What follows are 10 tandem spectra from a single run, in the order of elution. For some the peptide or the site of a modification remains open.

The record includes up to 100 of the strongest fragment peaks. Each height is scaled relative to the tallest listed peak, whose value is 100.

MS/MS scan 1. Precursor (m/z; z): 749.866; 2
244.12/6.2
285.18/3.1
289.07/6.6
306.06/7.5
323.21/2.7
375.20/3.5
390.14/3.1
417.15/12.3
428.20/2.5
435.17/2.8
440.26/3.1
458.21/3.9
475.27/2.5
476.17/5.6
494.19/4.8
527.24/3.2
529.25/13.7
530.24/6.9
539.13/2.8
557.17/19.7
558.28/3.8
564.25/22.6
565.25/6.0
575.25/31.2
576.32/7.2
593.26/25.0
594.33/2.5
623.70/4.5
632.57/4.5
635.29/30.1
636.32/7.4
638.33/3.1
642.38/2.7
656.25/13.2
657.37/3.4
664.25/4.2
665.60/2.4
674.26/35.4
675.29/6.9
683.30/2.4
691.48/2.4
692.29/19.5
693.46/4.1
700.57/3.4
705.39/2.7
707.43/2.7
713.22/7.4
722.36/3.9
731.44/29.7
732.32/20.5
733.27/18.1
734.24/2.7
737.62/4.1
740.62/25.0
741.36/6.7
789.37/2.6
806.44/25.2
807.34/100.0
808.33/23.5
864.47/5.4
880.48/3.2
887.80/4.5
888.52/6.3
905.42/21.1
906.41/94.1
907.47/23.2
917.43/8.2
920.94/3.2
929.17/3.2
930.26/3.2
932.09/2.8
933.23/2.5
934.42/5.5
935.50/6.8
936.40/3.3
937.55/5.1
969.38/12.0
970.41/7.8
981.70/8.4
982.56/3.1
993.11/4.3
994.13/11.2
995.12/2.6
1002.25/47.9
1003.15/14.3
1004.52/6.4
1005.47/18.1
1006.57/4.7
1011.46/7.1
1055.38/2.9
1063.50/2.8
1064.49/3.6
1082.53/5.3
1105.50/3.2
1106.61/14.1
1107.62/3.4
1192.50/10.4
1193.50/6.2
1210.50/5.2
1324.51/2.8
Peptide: FSSATVVGN[+0.9840]AFQGGR, 95%
Modifications: deamidation on N9
Protein's organism: Rattus norvegicus
Residues the ladder does not order: F1-A4, G8-N9
Identified fragments: y3 (289.07), b4-H2O (375.20), y4 (417.15), b5-H2O (476.17), b5 (494.19), y5 (564.25), b6-H2O (575.25), b6-H2O M+1 (576.32), b6 (593.26), b6 M+1 (594.33), y6 (635.29), y6 M+1 (636.32), b7-H2O (674.26), b7-H2O M+1 (675.29), b7 (692.29), b7 M+1 (693.46), b8-H2O (731.44), parent-H2O 2+ (740.62), y8-H2O (789.37), y8 (807.34), y8 M+1 (808.33), b9 (864.47), y9 (906.41), y9 M+1 (907.47), b10-H2O (917.43), b10 (935.50), b10 M+1 (936.40), y10 (1005.47), y10 M+1 (1006.57), b11-H2O (1064.49), b11 (1082.53), y11 (1106.61), y11 M+1 (1107.62), b12-H2O (1192.50), b12 (1210.50), b14 (1324.51)

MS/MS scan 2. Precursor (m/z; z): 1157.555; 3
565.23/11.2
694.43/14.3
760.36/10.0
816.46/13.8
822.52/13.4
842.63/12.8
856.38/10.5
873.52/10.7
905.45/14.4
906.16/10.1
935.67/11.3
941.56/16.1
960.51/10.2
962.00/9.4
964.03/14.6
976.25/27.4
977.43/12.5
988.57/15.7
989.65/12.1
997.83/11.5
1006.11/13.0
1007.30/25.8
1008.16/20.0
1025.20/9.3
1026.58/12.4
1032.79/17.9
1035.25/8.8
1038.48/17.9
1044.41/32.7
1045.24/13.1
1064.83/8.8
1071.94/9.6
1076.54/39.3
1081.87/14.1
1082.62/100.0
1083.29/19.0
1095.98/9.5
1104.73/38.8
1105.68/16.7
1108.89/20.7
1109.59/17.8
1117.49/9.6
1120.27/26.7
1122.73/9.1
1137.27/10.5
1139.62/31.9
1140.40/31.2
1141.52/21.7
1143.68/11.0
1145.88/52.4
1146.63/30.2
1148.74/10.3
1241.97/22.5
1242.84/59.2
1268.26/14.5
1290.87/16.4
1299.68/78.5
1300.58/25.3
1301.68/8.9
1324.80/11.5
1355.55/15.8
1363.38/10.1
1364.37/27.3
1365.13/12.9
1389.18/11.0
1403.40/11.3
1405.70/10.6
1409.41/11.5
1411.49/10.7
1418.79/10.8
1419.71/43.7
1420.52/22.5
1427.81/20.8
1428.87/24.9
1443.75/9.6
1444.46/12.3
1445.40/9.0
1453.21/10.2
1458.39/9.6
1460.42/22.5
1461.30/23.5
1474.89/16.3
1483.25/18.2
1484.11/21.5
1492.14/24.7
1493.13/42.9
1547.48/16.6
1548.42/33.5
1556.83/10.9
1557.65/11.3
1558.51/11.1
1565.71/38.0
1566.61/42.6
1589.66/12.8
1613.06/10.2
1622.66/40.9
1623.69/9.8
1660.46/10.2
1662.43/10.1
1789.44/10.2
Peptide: IIIFEQENFQGHSHELSGPC[+57.0215]PNLKETGMEK selected as M+1, 90%
Modifications: carbamidomethylation on C20
Protein's organism: Rattus norvegicus
Residues the ladder does not order: Q6-E7, N8-Q10, G11-S13, H14-E15, S17-P19, C20-N22, T26-E29
Identified fragments: y5 (565.23), y6 (694.43), b7 (873.52), b15 2+ (905.45), y8 (935.67), b16 2+ (962.00), y17 2+ (964.03), y27 3+ (1044.41), b19 2+ (1082.62), y20 2+ (1104.73), b22 2+ (1268.26), b23 2+ (1324.80), y25 2+ (1427.81), b25 2+ (1453.21), y26 2+ (1492.14), y27 2+ (1565.71), y28 2+ (1622.66), b29 2+ (1662.43)

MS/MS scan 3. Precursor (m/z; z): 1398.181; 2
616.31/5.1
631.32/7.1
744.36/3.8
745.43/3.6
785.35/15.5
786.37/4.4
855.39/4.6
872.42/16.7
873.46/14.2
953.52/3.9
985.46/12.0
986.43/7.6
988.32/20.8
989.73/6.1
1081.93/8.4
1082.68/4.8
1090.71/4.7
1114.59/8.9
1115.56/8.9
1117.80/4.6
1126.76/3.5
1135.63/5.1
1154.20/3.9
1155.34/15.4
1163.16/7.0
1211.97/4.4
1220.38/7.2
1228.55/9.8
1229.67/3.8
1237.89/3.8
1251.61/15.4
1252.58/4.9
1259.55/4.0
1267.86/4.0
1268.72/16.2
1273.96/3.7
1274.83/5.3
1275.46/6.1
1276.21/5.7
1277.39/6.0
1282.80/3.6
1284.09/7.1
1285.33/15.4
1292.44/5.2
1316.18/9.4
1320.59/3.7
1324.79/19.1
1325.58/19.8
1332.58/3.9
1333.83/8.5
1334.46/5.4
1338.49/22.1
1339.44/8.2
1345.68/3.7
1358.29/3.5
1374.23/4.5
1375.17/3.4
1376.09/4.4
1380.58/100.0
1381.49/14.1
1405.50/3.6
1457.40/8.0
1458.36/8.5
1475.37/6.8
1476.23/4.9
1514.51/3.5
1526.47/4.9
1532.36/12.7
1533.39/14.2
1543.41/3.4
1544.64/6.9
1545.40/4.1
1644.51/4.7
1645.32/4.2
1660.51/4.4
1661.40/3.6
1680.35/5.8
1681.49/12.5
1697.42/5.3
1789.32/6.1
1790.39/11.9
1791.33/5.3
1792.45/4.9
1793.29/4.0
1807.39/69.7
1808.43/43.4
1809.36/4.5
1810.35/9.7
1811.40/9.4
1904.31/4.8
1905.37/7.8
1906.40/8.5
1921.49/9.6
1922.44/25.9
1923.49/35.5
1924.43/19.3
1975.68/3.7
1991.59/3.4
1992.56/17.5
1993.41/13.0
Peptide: IIIFEQEN[+0.9840]FQGHSHELSGPC[+57.0215]PNLK, 95%
Modifications: deamidation on N8 and carbamidomethylation on C20
Protein's organism: Rattus norvegicus
Residues the ladder does not order: E7-N8, G11-H12, G18-P19, C20-N22, L23-K24
Identified fragments: b5 (616.31), y5 (631.32), b6 (744.36), y7 (785.35), y7 M+1 (786.37), y8 (872.42), y9 (985.46), y9 M+1 (986.43), b8 (988.32), y10 (1114.59), y20 2+ (1155.34), y21 2+ (1228.55), y11 (1251.61), y11 M+1 (1252.58), b22 2+ (1268.72), y22 2+ (1285.33), a11 (1292.44), y12 (1338.49), y12 M+1 (1339.44), y14-H2O (1514.51), b13-H2O (1526.47), y14 (1532.36), y14 M+1 (1533.39), b13 (1544.64), y15 (1660.51), y15 M+1 (1661.40), b14 (1681.49), y16 (1807.39), y16 M+1 (1808.43)

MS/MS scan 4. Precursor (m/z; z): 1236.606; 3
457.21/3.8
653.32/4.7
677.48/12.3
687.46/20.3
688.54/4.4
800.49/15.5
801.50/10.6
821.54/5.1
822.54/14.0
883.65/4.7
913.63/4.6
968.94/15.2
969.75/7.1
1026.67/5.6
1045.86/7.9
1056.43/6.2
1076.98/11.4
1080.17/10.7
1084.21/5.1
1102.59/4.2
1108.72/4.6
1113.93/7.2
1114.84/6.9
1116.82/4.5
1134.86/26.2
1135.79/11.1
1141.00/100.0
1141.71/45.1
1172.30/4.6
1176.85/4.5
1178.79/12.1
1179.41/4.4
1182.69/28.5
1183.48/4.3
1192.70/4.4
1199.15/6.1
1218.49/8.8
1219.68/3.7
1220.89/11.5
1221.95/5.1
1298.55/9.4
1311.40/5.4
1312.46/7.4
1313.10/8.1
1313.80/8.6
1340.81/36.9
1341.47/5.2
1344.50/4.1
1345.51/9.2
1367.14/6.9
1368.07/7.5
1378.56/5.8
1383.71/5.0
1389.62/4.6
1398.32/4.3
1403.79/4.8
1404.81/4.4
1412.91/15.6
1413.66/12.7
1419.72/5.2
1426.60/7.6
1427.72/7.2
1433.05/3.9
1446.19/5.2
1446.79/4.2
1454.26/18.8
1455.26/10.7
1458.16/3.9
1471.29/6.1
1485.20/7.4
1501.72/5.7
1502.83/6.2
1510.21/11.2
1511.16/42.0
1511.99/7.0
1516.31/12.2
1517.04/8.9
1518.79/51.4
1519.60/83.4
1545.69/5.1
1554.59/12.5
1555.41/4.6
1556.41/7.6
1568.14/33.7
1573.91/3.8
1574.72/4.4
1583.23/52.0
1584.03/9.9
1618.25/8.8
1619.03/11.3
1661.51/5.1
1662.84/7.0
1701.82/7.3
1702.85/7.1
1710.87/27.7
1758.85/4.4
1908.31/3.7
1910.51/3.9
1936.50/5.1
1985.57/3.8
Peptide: SSLPSAGAPDAEFNPNTDHTRDN[+0.9840]AQSLILPQLSSR, 45%; or SSLPSAGAPDAEFNPNTDHTRDNAQ[+0.9840]SLILPQLSSR, 45%
Protein's organism: Rattus norvegicus
Identified fragments (top candidate): b8-H2O (653.32), y6 (687.46), y6 M+1 (688.54), y7 (800.49), y8 (913.63), y17 2+ (968.94), y19 2+ (1076.98), b22 2+ or y32 3+ (1141.00), y33 3+ or b34 3+ (1178.79), y21 2+ (1182.69), b25 2+ (1298.55), y23 2+ (1313.10), b14 (1344.50), b27 2+ (1398.32), y25 2+ or a15 (1413.66), y27-H2O 2+ (1510.21), b29 2+ (1511.16), y27 2+ (1519.60), y28 2+ (1554.59), y29 2+ (1583.23), y30 2+ (1619.03), y32 2+ (1710.87)

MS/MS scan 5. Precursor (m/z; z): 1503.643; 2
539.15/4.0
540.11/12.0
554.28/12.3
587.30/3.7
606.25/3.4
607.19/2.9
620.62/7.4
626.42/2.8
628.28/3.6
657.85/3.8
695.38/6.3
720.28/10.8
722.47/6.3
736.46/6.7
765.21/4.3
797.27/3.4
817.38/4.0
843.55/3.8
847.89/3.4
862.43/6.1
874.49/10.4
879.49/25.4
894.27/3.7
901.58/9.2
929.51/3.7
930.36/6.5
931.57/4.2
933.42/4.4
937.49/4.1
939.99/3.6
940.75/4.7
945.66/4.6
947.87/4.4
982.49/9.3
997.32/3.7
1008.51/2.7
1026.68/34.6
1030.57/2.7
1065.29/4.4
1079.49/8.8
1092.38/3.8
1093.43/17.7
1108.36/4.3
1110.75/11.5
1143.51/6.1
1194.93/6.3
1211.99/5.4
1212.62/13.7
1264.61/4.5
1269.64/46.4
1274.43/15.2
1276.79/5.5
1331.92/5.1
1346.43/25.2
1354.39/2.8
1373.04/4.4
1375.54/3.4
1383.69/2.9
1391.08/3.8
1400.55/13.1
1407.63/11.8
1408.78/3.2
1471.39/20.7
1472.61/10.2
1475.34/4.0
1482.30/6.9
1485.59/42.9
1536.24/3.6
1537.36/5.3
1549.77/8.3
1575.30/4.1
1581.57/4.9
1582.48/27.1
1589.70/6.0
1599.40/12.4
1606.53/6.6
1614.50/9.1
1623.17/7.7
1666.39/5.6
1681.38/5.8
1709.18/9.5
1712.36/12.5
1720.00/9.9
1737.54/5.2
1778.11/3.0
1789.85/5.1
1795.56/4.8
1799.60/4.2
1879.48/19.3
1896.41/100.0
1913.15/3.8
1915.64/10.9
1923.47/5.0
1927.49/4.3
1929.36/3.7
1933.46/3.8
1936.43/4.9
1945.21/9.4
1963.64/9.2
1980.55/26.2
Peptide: QWEIC[+57.0215]DDYPSLQAMGWFNN[+0.9840]EVGSMK, 80%; or QWEIC[+57.0215]DDYPSLQAMGWFN[+0.9840]NEVGSMK, 10%
Protein's organism: Rattus norvegicus
Identified fragments (top candidate): b4-H2O (539.15), b4-NH3 (540.11), y13 2+ (736.46), y7 (765.21), y8-NH3 (862.43), y8 (879.49), b7-NH3 (930.36), y9-H2O (1008.51), y9 (1026.68), y18 2+ (1030.57), b8-H2O (1092.38), b8-NH3 (1093.43), y10 (1212.62), y11 (1269.64), y23 2+ (1346.43), y12 (1400.55), b11 (1407.63), b11 M+1 (1408.78), y13 (1471.39), b13-NH3 (1589.70), y14 (1599.40), b13 (1606.53), y17 (1896.41)

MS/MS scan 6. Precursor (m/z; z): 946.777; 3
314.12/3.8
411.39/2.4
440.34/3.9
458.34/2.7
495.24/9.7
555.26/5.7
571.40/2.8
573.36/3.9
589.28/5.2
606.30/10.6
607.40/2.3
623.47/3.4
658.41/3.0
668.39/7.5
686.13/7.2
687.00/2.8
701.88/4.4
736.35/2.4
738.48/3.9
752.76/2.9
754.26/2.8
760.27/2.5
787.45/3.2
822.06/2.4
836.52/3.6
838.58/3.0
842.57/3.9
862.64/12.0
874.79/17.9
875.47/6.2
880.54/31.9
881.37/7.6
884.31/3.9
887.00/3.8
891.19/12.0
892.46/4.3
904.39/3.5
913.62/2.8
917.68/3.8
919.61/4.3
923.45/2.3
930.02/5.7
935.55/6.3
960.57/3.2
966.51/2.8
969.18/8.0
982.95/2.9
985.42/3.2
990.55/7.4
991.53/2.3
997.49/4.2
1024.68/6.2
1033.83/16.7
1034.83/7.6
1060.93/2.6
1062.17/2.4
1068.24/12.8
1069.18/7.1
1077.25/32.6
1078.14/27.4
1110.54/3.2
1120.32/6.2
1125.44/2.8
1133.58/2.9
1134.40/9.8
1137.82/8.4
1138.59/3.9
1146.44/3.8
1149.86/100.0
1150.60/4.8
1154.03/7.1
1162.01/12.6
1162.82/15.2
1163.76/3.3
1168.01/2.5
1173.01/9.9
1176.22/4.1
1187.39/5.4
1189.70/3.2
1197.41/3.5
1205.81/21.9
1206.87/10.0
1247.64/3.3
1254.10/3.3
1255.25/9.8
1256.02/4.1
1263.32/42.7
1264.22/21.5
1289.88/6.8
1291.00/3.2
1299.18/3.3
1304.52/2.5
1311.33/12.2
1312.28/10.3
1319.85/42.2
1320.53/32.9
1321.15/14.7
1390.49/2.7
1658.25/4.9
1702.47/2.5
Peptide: TVLDSGISELMTHMWFVMHQPHAGN, 99%
Modifications: none
Protein's organism: Rattus norvegicus
Residues the ladder does not order: T1-V2, L10-M11, H13-W15, H19-Q20, P21-N25
Identified fragments: b3 (314.12), y5 (495.24), b6-H2O (555.26), b6 (573.36), y6-NH3 (606.30), y6-NH3 M+1 (607.40), b7-H2O (668.39), y7 (760.27), y23 3+ (880.54), y8 (891.19), y16 2+ (969.18), y9 (990.55), y9 M+1 (991.53), b10-H2O (997.49), y17 2+ (1033.83), y18-H2O 2+ (1068.24), y18 2+ (1077.25), y19 2+ (1133.58), y10 (1137.82), b11 (1146.44), y20 2+ (1162.01), b20 2+ (1173.01), y21 2+ (1205.81), b12 (1247.64), y22 2+ (1263.32), y23 2+ (1319.85)

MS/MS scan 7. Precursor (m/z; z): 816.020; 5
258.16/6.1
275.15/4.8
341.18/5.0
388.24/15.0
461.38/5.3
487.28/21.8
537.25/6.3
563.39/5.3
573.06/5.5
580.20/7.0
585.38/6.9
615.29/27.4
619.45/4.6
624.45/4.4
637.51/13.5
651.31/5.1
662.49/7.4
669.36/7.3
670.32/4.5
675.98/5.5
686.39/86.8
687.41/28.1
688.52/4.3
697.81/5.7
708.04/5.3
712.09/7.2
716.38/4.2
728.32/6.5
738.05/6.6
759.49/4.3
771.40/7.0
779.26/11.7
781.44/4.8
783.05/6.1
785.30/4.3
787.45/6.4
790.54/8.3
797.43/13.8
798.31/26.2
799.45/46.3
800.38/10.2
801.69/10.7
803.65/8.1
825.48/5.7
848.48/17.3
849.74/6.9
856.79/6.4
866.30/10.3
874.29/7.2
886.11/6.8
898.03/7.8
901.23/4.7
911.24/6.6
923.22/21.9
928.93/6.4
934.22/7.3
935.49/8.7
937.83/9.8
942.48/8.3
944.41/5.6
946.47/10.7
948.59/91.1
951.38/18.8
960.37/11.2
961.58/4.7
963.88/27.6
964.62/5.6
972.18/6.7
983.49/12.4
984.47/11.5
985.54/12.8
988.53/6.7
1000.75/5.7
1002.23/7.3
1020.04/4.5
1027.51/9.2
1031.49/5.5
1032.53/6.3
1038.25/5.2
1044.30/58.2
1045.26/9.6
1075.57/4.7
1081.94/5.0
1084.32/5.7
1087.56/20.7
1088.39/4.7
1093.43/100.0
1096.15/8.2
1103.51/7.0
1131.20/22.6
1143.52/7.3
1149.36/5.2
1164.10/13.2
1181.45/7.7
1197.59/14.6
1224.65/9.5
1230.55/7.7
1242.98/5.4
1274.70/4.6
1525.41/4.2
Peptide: WVTAKEEDLNSFSIEDLKDLSSHQLNEFLAQVLQK selected as M+1, 95%
Modifications: none
Protein's organism: Rattus norvegicus
Residues the ladder does not order: W1-N10, F12-K18, D19-N26, Q34-K35
Identified fragments: y2 (275.15), y3 (388.24), y4 (487.28), y5 (615.29), b11 2+ (637.51), y6-NH3 (669.36), y6 (686.39), y6 M+1 (687.41), y7-H2O (781.44), y7 (799.45), y7 M+1 (800.38), b8-NH3 (942.48), y8 (946.47), y25 3+ (963.88), y17 2+ (985.54), b27 3+ or b18-H2O 2+ (1044.30), y9 (1075.57), y20 2+ or y30 3+ (1164.10)

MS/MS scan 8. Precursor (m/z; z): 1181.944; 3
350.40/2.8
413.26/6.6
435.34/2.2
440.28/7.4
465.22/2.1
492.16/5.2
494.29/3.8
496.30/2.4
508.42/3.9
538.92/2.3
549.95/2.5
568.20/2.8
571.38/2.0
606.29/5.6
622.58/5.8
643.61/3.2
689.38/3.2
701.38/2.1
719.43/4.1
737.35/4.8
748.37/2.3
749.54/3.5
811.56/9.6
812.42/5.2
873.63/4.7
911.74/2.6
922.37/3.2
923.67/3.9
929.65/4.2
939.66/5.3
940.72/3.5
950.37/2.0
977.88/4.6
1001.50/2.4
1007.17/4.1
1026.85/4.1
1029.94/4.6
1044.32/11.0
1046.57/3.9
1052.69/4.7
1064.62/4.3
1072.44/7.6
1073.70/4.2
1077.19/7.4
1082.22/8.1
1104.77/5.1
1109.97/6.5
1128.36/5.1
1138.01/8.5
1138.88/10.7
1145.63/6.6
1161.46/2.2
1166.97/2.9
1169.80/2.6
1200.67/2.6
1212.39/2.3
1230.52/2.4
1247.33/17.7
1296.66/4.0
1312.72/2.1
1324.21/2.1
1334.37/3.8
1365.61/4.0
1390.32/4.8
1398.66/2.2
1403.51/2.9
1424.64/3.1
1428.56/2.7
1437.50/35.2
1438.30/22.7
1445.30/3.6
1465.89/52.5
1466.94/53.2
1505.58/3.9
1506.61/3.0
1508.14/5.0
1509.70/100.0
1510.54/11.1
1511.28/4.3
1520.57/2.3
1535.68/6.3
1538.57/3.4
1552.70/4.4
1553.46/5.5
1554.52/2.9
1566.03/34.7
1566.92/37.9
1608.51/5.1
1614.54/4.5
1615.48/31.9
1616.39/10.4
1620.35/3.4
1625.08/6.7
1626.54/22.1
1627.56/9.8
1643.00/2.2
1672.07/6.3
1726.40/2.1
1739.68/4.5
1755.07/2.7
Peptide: SLIVLSGPWVAFEQSAFRGEMFVLEKGEYPR selected as M+1, 90%
Modifications: none
Protein's organism: Rattus norvegicus
Residues the ladder does not order: S1-L2, P8-V10, A11-A16, F17-E28, Y29-R31
Identified fragments: b4 (413.26), y3 (435.34), y15 2+ (929.65), y27 3+ (1044.32), b10 (1052.69), y24 2+ (1437.50), y25 2+ (1465.89), y26 2+ (1509.70), y27 2+ (1566.03), y28 2+ (1615.48), y29 2+ (1672.07)

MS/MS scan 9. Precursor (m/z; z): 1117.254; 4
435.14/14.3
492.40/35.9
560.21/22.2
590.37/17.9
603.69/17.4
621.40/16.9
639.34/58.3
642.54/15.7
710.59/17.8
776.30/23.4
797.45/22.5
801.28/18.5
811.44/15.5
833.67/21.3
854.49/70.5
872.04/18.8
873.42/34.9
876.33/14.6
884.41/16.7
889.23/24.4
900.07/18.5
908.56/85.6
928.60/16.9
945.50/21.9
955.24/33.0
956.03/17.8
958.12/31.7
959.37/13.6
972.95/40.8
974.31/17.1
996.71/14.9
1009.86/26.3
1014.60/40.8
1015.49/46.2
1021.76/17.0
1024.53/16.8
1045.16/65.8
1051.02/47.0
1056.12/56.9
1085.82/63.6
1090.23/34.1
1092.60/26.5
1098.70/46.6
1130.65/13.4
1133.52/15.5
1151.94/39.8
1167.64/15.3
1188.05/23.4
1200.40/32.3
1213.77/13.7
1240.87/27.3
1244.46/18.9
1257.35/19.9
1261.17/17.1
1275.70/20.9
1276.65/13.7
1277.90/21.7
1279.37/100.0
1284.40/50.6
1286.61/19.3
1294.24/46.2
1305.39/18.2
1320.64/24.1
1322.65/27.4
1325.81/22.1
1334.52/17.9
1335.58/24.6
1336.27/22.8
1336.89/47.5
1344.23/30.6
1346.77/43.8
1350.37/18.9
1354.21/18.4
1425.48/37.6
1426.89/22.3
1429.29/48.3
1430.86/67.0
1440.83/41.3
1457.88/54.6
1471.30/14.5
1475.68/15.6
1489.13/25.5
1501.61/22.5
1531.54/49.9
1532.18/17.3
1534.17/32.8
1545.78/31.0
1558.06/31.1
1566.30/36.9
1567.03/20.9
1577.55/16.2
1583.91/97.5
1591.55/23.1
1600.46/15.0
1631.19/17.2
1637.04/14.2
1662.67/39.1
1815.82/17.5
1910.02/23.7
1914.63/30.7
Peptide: KGELSDDYPSLQAM[+15.9949]GWDGTEVGSFHVQSGAWVC[+57.0215]SQFPGYR selected as M+1, 80%; or KGELSDDYPSLQAM[+15.9949]GWDGTEVGSFHVQ[+0.9840]SGAWVC[+57.0215]SQFPGYR, 5%
Protein's organism: Rattus norvegicus
Identified fragments (top candidate): y4 (492.40), b11 2+ (603.69), y5-H2O (621.40), y5 (639.34), y7 (854.49), b8 (908.56), y8 (1014.60), y28 3+ (1045.16), y19 2+ (1085.82), b20-H2O 2+ (1090.23), b10 (1092.60), b24 2+ (1294.24), y24 2+ (1336.27), y36 3+ (1346.77), y25 2+ (1429.29), y26 2+ (1457.88), y27 2+ (1531.54), y28 2+ (1567.03), b30 2+ (1583.91), y29 2+ (1631.19)

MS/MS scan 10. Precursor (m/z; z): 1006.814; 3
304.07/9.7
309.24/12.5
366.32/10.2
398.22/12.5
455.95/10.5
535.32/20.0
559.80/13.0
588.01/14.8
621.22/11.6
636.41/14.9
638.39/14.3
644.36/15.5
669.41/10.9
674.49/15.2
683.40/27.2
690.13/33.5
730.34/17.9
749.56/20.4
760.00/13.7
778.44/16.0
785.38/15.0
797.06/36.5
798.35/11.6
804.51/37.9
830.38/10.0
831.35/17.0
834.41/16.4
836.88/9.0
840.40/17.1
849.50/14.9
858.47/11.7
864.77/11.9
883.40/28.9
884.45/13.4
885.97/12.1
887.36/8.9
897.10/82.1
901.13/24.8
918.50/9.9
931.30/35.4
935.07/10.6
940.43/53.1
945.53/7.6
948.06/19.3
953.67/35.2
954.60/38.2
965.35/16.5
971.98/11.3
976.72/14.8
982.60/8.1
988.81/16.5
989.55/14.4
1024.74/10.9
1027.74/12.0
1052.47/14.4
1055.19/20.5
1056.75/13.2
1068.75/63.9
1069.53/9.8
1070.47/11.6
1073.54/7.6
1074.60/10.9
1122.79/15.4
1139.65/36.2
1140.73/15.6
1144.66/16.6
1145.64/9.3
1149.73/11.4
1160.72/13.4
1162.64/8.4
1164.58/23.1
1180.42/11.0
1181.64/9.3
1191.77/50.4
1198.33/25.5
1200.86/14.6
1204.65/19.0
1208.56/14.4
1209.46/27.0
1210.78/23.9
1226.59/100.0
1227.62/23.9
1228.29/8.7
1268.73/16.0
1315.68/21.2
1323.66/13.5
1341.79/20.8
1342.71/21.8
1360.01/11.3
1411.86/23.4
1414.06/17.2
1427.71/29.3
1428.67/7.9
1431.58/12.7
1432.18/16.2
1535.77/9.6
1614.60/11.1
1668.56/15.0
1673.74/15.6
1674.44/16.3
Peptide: YRLPSNVDQSALSC[+57.0215]SLSADGM[+15.9949]LTFSGPK selected as M+1, 40%; or YRLPSNVDQ[+0.9840]SALSC[+57.0215]SLSADGM[+15.9949]LTFSGPK, 35%
Identified fragments (top candidate): y5 (535.32), y6 (636.41), y7 (749.56), b17-H2O 2+ (931.30), b17 2+ (940.43), b8 (945.53), y9 (953.67), y10 (1068.75), b9 (1073.54), y11 (1139.65), y11 M+1 (1140.73), b10 (1160.72), b22 2+ (1191.77), y12 (1226.59), y12 M+1 (1227.62), b24 2+ (1315.68), y16 (1673.74)

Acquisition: The sample material stems from Rattus norvegicus. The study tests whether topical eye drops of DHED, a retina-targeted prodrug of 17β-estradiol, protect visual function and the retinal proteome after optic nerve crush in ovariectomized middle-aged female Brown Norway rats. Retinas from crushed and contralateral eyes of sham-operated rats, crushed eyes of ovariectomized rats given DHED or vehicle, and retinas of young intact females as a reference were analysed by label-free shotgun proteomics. Sample conditions: strain: Brown Norway; material: retina. Digested with trypsin. Instrument: LTQ Orbitrap Velos. MS2 resolution: low (0.5 m/z tolerance).